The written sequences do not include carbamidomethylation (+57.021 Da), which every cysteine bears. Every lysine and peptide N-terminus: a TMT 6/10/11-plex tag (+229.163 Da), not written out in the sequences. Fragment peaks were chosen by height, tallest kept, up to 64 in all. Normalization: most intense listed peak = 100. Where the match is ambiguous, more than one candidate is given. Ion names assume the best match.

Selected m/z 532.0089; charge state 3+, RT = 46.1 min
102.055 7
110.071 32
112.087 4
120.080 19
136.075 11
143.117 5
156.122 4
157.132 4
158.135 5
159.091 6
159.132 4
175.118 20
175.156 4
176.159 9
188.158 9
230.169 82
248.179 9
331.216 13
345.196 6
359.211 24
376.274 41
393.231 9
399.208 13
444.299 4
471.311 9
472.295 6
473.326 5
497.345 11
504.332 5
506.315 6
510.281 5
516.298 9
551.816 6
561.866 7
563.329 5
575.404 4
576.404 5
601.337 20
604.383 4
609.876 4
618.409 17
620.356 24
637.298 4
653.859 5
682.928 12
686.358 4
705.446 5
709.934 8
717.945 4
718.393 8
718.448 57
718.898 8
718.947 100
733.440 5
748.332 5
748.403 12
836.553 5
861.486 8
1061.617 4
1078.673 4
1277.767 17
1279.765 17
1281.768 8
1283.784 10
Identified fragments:
m/z 376.27: y1
m/z 497.35: y4 2+
m/z 561.87: y5 2+
m/z 618.41: y6 2+
m/z 359.21: b1
m/z 472.30: b2
m/z 601.34: b3
m/z 748.40: b4
m/z 861.49: b5
m/z 609.88: b6 2+
m/z 331.22: a1
m/z 444.30: a2
m/z 102.06: imm E
m/z 120.08: imm F
m/z 230.17: intact tag
Candidate: ELEFLKK (0.65) or EIEFLKK (0.35)
I/L variants: identical fragment masses.
Precursor neutral mass: 1593.005 Da

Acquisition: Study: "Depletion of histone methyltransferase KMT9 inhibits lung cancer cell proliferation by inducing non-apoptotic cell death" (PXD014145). Origin (species): Homo sapiens. Peptides were generated by digestion with trypsin. Fragmentation by HCD; spectra measured on Q Exactive.